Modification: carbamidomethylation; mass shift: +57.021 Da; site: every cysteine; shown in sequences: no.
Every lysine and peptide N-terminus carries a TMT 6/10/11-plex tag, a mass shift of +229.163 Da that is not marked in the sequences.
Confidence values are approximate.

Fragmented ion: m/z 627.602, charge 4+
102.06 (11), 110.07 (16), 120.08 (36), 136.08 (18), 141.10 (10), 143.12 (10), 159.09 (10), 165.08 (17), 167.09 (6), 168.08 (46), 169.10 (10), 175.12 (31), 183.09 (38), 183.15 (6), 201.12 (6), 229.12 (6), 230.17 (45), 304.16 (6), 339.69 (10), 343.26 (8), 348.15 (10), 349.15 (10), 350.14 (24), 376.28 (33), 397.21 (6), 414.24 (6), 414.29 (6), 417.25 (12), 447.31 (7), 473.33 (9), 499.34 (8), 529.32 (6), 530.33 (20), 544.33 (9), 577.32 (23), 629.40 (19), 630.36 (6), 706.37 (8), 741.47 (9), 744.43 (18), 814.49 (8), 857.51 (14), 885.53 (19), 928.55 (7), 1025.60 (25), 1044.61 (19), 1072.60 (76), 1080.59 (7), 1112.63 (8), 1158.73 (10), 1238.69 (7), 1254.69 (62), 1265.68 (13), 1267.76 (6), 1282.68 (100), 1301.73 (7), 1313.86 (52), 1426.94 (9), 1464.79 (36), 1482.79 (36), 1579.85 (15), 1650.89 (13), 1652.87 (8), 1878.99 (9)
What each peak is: {"y1 +R": 175.12, "y2 +E": 304.16, "y12^2+": 706.37, "y13 +A": 1482.79, "y15 +PA": 1650.89, "b1 +L": 343.26, "b6": 857.51, "b8 +PA": 1025.60, "y13-H2O": 1464.79, "imm. E": 102.06, "imm. H": 110.07, "imm. F": 120.08, "whole tag": 230.17}
Putative peptide: LFGGPRPAALHPFRELGTGER
Reliability: fairly high
Alternatives: none found
Mods: only the fixed ones
Chemical formula: C111[13C]4H180N33[15N]O29
Intensity explained: 24%
Bond coverage: 6 of 20
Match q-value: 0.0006
From protein: Peroxidase (BJN34_25955, A0A1U9UX57)
Species: Cupriavidus necator
Observed mass: 2506.379 Da

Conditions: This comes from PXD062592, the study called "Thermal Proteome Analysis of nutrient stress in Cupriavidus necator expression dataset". The origin of the sample is Cupriavidus necator H16. Sample conditions: strain: H16; material: cells. Cleavage enzyme: trypsin. The instrument was Q Exactive. Where isotope peaks gave a fragment's charge, it was converted to its singly charged m/z.